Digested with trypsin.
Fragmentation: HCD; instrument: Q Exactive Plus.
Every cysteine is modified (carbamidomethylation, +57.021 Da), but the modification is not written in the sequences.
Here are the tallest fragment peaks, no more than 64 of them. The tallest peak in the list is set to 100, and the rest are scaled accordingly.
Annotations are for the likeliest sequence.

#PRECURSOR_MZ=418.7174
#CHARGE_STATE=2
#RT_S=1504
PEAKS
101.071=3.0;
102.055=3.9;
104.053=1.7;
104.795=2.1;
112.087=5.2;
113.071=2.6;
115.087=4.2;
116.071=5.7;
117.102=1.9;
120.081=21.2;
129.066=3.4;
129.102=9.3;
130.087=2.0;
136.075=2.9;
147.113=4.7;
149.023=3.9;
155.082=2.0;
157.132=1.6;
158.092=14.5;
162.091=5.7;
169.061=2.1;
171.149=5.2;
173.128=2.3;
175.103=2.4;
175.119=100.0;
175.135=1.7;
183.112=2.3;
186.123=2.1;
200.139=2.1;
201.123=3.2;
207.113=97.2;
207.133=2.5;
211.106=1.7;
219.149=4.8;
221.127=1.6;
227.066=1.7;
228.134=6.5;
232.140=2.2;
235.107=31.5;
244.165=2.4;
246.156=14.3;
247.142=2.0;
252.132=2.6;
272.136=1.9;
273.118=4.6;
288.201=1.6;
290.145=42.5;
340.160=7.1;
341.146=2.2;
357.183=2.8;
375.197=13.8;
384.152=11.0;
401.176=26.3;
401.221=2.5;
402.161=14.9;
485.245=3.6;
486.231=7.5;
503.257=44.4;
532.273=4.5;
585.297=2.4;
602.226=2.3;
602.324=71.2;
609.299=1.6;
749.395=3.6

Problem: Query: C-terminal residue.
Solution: Arginine (R)

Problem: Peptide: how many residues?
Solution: The peptide has 7 residues.

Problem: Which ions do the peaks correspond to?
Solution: y1 = 175.119, y2 = 246.156, y3 = 375.197, y4 = 503.257, y4(2+) = 252.132, y5 = 602.324, y6 = 749.395, b2 = 235.107, y1-NH3 = 158.092, y4-H2O = 485.245, y4-NH3 = 486.231, y5-NH3 = 585.297, a2 = 207.113, internal-VQ-CO = 200.139, internal-FV-CO = 219.149, internal-VQ = 228.134, internal-FV = 247.142, imm Q = 101.071, imm E = 102.055, imm R-NH3 = 112.087, imm F = 120.081

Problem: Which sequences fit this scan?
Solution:
1) SFVQEAR	firm

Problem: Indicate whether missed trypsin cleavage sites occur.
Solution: Zero missed sites.

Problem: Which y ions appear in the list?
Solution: y1, y2, y3, y4, y5 and y6.